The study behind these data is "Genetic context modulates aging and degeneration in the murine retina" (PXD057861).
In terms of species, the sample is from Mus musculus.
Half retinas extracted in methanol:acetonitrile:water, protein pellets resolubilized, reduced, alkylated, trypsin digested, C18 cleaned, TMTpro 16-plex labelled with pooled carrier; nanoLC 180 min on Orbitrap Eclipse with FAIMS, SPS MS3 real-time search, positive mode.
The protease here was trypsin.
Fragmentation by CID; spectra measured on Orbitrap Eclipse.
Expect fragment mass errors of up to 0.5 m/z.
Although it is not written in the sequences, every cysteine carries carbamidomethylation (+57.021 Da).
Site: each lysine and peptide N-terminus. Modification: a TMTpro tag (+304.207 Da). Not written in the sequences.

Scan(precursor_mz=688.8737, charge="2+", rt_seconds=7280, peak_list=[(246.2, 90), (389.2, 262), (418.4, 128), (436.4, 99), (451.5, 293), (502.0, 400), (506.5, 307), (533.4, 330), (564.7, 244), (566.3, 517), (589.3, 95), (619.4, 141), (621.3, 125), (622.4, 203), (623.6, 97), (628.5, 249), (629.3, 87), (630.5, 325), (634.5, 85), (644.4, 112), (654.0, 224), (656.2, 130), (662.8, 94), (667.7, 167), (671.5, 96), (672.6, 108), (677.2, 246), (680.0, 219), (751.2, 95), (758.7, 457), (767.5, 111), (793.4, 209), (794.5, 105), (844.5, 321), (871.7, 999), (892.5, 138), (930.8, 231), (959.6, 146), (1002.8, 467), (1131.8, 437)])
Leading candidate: LDPGAIMEQV
Confidence: confident, 99%
Bonds covered: 7 of 9; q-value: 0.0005; From protein: Mitochondrial import inner membrane translocase subunit Tim13 (Timm13, P62075); Species: Mus musculus; Measured neutral mass: 1375.733 Da; Residues the ladder does not order: G4-A5, Q9-V10
Matched peaks: {"246.2": "y2", "418.4": "b1", "506.5": "y4", "533.4": "b2", "619.4": "y5", "630.5": "b3", "680.0": "parent-H2O++", "758.7": "b5", "844.5": "y8", "871.7": "b6", "959.6": "y9", "1002.8": "b7", "1131.8": "b8"}